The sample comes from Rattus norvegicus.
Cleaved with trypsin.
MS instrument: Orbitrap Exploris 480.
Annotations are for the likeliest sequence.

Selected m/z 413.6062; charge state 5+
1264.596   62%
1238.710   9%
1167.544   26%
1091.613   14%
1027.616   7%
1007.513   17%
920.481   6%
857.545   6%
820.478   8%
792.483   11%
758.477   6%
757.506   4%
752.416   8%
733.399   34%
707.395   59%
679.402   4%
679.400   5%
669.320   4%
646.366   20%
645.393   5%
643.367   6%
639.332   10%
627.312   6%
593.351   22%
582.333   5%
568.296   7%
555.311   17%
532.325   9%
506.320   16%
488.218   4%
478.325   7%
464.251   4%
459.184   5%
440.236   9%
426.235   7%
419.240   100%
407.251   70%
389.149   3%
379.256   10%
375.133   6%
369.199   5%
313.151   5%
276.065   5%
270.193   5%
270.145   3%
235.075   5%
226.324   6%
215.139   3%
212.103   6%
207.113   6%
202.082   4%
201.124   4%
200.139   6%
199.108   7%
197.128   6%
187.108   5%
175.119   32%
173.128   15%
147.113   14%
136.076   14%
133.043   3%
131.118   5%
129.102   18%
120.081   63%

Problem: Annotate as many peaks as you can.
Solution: Imm-C(cam) 133.04, y1 175.12, b2 199.11, b3 313.15, b4 426.24, y4 555.31, b7-H2O 669.32, y7 920.48, y8 1007.51, y9 1167.54, y10 1264.60

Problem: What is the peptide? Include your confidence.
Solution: TPNLSSSLPC[Carbamidomethyl]SHLDSHRR (99%)
Probably mixed in: RLHVSNIPFR, 3+, precursor 413.58. Ions: b2 270.19, b3 407.25, y3 419.24, b4 506.32, y4 532.33, b5 593.35, y5 646.37, b6 707.40, y6 733.40, b7 820.48